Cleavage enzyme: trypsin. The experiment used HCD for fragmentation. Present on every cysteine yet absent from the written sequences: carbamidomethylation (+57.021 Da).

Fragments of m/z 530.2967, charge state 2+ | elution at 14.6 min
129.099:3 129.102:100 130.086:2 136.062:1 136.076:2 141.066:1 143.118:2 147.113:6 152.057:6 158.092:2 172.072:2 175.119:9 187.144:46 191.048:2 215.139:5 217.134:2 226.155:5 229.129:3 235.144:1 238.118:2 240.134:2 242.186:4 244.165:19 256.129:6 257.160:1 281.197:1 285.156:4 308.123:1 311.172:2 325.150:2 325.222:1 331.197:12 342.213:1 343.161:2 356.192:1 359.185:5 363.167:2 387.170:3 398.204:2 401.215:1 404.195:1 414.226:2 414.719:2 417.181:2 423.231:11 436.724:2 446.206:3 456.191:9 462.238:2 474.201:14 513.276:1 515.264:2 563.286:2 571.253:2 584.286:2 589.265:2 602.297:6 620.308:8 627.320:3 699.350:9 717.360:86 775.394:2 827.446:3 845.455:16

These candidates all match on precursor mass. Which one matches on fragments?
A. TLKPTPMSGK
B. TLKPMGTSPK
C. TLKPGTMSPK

(C)
Totals of matched b and y ions: 7 for A, 9 for B and 11 for C.

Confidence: 99%
Labelled peaks:
129.102,y1-H2O
130.086,y1-NH3
147.113,y1
187.144,a2
215.139,b2
226.155,y2-H2O
238.118,PGT-H2O internal
242.186,LK internal
244.165,y2
256.129,PGT internal
325.222,b3-H2O
331.197,y3
359.185,y7²⁺
387.170,PGTM internal
414.226,y8-H2O²⁺
414.719,y8-NH3²⁺
417.181,TMSP internal
423.231,y8²⁺
462.238,y4
474.201,PGTMS internal
563.286,y5
571.253,PGTMSP internal
602.297,y6-H2O
620.308,y6
699.350,y7-H2O
717.360,y7
827.446,y8-H2O
845.455,y8